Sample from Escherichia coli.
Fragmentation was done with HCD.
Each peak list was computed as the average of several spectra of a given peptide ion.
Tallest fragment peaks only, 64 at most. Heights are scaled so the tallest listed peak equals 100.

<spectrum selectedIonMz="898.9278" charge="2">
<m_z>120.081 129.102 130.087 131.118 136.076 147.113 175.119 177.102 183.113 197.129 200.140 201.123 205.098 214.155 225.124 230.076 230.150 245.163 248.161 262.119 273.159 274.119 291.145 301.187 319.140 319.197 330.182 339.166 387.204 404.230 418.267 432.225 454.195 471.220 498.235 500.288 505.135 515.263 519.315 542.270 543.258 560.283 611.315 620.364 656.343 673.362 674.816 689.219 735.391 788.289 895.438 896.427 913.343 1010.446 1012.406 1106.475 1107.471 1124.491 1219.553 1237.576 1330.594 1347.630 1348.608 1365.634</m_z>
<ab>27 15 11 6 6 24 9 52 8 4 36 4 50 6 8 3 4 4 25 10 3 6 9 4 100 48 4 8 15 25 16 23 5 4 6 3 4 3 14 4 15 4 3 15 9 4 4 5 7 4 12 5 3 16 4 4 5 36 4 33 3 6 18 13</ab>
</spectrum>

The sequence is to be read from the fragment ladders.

Since the precursor at m/z 898.9278 has charge 2+, its neutral mass is 1795.841 Da.

y-ion series, C-terminus onward, starting at 19.018 (water plus a proton):
y1 147.113: +128.095 = K
y2 248.161: +101.048 = T
y3 319.197: +71.036 = A
y4 418.267: +99.070 = V
y5 519.315: +101.048 = T
y6 620.364: +101.049 = T
y7 735.391: +115.027 = D
y? 1010.446: +275.055 = an unassigned stretch
y? 1124.491: +114.045 = N
y? 1237.576: +113.085 = L/I
y? 1365.634: +128.058 = Q
Delta (MH+ - last y): 431.21 = an unassigned stretch

With a proton (1.007) as the starting point, the b ladder from the N-terminus reads:
b2 205.098: +204.091 = a mass that would fit F + G
b3 319.140: +114.042 = N
b4 432.225: +113.085 = L/I
b5 560.283: +128.058 = Q
b6 673.362: +113.079 = L/I

Partial sequence: [204.091 Da]NLQLN[275.055 Da]DTTVATK. I and L are not distinguished.

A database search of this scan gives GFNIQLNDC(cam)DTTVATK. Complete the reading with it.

204.091 = GF (calculated 204.090)
275.055 = DC(cam) (calculated 275.058)
The whole peptide comes to 1795.841 Da, against 1795.841 measured.

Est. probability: 0.99
Matched peaks: F immonium 120.081, y1-18 129.102, y1-17 130.087, y1 147.113, a2 177.102, internal TV-18 183.113, internal TV 201.123, b2 205.098, internal ND 230.076, y2-18 230.150, y2 248.161, internal FN 262.119, a3 291.145, y3-18 301.187, b3 319.140, y3 319.197, a4 404.230, y4 418.267, b4 432.225, internal QLND 471.220, internal NDC(cam)D 505.135, y5 519.315, b5-18 542.270, b5-17 543.258, b5 560.283, y6 620.364, b6-17 656.343, b6 673.362, y7 735.391, y9 1010.446, y10-18 1106.475, y10-17 1107.471, y10 1124.491, y11-18 1219.553, y11 1237.576, y12-18 1347.630, y12-17 1348.608, y12 1365.634